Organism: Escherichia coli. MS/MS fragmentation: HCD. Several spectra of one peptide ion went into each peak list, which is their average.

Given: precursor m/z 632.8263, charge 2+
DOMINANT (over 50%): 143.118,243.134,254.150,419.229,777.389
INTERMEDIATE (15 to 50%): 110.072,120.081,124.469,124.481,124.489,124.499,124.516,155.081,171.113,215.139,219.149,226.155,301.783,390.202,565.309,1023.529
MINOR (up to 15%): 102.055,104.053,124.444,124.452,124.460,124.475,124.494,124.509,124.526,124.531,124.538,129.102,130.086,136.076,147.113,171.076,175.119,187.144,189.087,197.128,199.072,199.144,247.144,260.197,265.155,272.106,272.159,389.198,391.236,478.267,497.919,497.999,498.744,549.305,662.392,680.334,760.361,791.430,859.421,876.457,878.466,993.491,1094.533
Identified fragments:
* 102.055 = immonium E
* 104.053 = immonium M
* 129.102 = y1-H2O
* 130.086 = y1-NH3
* 143.118 = a2
* 147.113 = y1
* 171.113 = b2
* 254.150 = b3-H2O
* 260.197 = y2
* 272.159 = b3
* 391.236 = y3
* 478.267 = y4
* 549.305 = y5
* 662.392 = y6
* 791.430 = y7
* 878.466 = y8
* 993.491 = y9
* 1094.533 = y10
Proposed peptide: GLTDSEIASMIK (0.99)
Elemental formula: C53H93N13O20S; Theoretical neutral mass: 1263.6381 Da; Explained intensity: 25%; Protein's organism: Escherichia coli; Stretches of unproven order: G1-L2